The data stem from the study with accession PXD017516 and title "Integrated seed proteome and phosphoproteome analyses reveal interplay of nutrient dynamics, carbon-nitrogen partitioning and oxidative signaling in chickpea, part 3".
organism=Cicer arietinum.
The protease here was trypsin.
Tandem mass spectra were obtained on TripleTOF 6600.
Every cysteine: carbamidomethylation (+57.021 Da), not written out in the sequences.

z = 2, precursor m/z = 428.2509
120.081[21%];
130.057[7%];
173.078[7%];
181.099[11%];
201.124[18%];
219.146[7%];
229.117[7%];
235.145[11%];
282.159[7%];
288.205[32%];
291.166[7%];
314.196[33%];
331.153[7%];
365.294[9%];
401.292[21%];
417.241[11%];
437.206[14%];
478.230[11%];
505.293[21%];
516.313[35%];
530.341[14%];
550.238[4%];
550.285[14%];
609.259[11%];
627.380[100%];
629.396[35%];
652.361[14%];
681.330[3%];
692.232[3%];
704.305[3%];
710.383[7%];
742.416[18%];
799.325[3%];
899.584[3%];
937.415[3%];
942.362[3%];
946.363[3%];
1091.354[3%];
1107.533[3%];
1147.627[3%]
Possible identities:
* IDPLELR, probability 75%
* LDPLELR, probability 5%
Mass alone cannot separate the I and L versions.
Precursor neutral mass: 854.487 Da
Ion assignments (first sequence):
| m/z | ion |
|---|---|
| 201.124 | a2 |
| 229.117 | b2 |
| 288.205 | y2 |
| 314.196 | y5²⁺ |
| 417.241 | y3 |
| 550.285 | b5-H2O |
| 627.380 | y5 |
| 742.416 | y6 |